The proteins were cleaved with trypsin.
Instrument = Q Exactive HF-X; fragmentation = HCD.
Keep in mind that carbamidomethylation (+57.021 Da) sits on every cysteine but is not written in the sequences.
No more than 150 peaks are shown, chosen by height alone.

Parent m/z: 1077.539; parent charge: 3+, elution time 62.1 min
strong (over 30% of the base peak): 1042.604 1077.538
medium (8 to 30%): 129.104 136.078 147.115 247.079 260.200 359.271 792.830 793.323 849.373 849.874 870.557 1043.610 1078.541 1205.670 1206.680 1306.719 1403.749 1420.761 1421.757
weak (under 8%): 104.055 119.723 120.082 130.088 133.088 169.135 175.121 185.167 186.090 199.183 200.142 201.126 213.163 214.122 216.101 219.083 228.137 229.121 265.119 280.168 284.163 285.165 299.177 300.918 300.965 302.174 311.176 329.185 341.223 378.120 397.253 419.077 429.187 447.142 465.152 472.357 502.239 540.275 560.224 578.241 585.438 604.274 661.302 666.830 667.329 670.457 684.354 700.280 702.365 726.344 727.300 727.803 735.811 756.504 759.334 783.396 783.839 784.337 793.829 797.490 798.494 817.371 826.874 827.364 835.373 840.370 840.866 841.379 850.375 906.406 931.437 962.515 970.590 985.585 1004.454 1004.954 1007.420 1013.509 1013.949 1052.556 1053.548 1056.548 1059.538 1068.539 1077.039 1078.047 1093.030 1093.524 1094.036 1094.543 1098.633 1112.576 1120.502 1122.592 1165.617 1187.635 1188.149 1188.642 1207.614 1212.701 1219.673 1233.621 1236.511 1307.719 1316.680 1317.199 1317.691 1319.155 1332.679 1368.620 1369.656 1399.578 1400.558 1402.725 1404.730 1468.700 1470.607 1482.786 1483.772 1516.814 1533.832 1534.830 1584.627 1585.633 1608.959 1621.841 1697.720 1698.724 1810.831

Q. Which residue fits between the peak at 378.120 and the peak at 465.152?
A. The residue mass of serine (S) is 87.032, which matches the gap of 87.032.

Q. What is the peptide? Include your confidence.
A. MDMSLTM[Oxidation]CHLYANLLNTYGDNGNLLVLK (probable)

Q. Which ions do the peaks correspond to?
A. 104.055 = imm M, 129.104 = y1-H2O, 130.088 = y1-NH3, 136.078 = imm Y, 147.115 = y1, 185.167 = LV-CO internal, 186.090 = AN internal, 200.142 = NL-CO internal, 201.126 = SL internal, 213.163 = LV internal, 216.101 = NT internal, 219.083 = a2, 228.137 = NL internal, 247.079 = b2, 260.200 = y2, 284.163 = SLT-H2O internal, 285.165 = SLT-H2O internal+i, 299.177 = ANL internal, 302.174 = SLT internal, 311.176 = LNT-H2O internal, 329.185 = LNT internal, 341.223 = NLL internal, 359.271 = y3, 378.120 = b3, 447.142 = b4-H2O, 465.152 = b4, 472.357 = y4, 560.224 = b5-H2O, 578.241 = b5, 585.438 = y5, 700.280 = b11^2, 702.365 = y13-NH3^2, 735.811 = b12^2, 756.504 = y7, 783.839 = b13-H2O^2, 784.337 = b13-H2O^2+i, 792.830 = b13^2, 840.370 = b14-H2O^2, 840.866 = b14-NH3^2, 849.373 = b14^2, 849.874 = b14^2+i, 850.375 = b14^2+2i, 870.557 = y8, 985.585 = y9, 1004.454 = b17-H2O^2, 1004.954 = b17-NH3^2, 1042.604 = y10, 1043.610 = y10+i, 1077.538 = precursor^3, 1187.635 = y11-H2O, 1188.642 = y11-H2O+i, 1205.670 = y11, 1206.680 = y11+i, 1236.511 = b10, 1306.719 = y12, 1307.719 = y12+i, 1399.578 = b11, 1402.725 = y13-H2O, 1403.749 = y13-NH3, 1420.761 = y13, 1421.757 = y13+i, 1470.607 = b12, 1483.772 = y26-H2O^2, 1516.814 = y14-NH3, 1533.832 = y14, 1534.830 = y14+i, 1584.627 = b13, 1585.633 = b13+i, 1697.720 = b14, 1698.724 = b14+i, 1810.831 = b15

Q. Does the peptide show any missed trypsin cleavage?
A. No.

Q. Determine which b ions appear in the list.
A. b2, b3, b4, b5, b10, b11, b12, b13, b14 and b15.

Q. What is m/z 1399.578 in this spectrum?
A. What appears at m/z 1399.578 is b11, namely the first 11 residues (MDMSLTMCHLY), charge 1+.